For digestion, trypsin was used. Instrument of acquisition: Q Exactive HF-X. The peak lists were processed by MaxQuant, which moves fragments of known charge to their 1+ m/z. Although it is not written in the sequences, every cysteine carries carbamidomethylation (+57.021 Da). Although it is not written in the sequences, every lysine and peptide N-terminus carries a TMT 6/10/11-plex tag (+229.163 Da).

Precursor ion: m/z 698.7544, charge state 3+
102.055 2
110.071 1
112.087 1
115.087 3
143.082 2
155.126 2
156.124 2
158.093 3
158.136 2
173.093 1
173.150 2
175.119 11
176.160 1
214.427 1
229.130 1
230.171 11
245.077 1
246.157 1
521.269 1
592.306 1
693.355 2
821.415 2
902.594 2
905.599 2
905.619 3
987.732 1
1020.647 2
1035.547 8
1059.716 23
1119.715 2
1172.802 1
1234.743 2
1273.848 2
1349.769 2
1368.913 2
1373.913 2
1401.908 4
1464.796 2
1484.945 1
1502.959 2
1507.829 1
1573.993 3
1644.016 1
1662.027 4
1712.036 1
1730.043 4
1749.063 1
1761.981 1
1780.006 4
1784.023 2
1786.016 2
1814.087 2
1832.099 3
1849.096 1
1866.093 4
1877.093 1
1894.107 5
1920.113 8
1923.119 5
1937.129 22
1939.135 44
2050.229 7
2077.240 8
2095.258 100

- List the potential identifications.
  KKDLTQTASSTAR
Conf.: very high

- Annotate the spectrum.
  y1 175.12 | y2 246.16 | y5 521.27 | y6 592.31 | y7 693.36 | y8 821.42 | y10 1035.55 | y12 1507.83 | b3 1059.72 | b4 1172.80 | b5 1273.85 | b6 1401.91 | b7 1502.96 | b8 1573.99 | b11 1849.10 | y1-NH3 158.09 | y2-NH3 229.13 | b7-H2O 1484.95 | b10-H2O 1730.04 | a6 1373.91 | imm. R-NH3 112.09 | intact tag 230.17

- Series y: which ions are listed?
  y1, y2, y5, y6, y7, y8, y10 and y12.

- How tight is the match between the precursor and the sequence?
  0.0 ppm, based on a calculated m/z of 698.7544.

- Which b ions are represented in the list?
  b3, b4, b5, b6, b7, b8 and b11.